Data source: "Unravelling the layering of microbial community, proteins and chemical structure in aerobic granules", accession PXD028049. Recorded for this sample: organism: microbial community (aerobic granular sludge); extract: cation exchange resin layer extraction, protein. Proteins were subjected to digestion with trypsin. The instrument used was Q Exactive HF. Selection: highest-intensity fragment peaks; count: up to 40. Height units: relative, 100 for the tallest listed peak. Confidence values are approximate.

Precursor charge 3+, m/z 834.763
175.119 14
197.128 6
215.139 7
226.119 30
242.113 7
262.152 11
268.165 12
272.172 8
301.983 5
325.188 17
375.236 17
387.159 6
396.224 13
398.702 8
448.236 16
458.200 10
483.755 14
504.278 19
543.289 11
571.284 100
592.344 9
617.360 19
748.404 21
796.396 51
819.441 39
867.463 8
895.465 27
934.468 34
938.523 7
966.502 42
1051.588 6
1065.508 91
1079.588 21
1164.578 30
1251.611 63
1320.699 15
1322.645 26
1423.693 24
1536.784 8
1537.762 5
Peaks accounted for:
  175.119 y1
  262.152 y2
  375.236 y3
  504.278 y4
  617.360 y5
  748.404 y6
  819.441 y7
  934.468 y8
  1065.508 y9
  1164.578 y10
  1251.611 y11
  1322.645 y12
  1423.693 y13
  1536.784 y14
  387.159 b3
  458.200 b4
  571.284 b5
  796.396 b7
  398.702 b7(2+)
  895.465 b8
  448.236 b8(2+)
  966.502 b9
  483.755 b9(2+)
  1079.588 b10
  1320.699 b13-H2O
  543.289 a5
  1051.588 a10
  197.128 int(LT-H2O)
  215.139 int(LT)
  226.119 int(PQ)
  325.188 int(PQV)
  396.224 int(PQVA)
Candidate: RDDAIPQVALTASVMDAMLELSR
ID confidence: secure
Could also be: none
Chemical formula: C105H180N30O36S2; Theoretical neutral mass: 2501.2618 Da; Explained intensity: 93%; Precursor neutral mass: 2501.267 Da; Order not shown by the fragments: R1-D3, P6-Q7